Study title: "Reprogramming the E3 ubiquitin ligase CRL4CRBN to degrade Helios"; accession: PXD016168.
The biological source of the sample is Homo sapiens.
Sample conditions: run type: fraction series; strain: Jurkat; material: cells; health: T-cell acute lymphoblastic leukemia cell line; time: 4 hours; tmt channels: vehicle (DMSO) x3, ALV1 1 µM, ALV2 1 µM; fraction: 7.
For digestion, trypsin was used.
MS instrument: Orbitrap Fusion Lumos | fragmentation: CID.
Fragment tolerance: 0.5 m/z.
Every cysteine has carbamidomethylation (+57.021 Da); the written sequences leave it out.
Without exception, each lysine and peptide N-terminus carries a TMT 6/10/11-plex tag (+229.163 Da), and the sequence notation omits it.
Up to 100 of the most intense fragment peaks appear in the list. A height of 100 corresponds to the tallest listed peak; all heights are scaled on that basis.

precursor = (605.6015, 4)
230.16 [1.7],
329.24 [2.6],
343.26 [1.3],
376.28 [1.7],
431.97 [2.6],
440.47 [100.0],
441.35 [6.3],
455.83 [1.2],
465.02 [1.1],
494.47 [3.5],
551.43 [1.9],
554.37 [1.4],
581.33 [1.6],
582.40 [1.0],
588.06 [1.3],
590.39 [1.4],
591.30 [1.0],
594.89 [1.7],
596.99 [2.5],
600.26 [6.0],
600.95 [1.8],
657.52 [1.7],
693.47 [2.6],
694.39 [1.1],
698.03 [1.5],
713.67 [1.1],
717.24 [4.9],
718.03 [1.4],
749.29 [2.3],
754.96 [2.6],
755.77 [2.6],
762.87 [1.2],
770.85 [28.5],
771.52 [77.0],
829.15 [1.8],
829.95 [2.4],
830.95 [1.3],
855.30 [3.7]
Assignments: y3 (329.24); y8^2 (440.47); b7^2 (494.47); b9^2 (600.26); b19^3 (749.29); b12^2 (770.85); b14^2 (855.30)
Best hit: IMAATNRPDIIDPAILRPGR [0.99]
PTMs: only the fixed ones
Calculated monoisotopic mass: 2418.3732 Da
Share of listed intensity explained: 52%
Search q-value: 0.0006
Taxon: Homo sapiens
Observed mass: 2418.377 Da
Peptide ends: one end was not made by the enzyme
Order taken from the database: I1-R7, P8-D9, I10-D12, P13-A14, I15-R17, P18-G19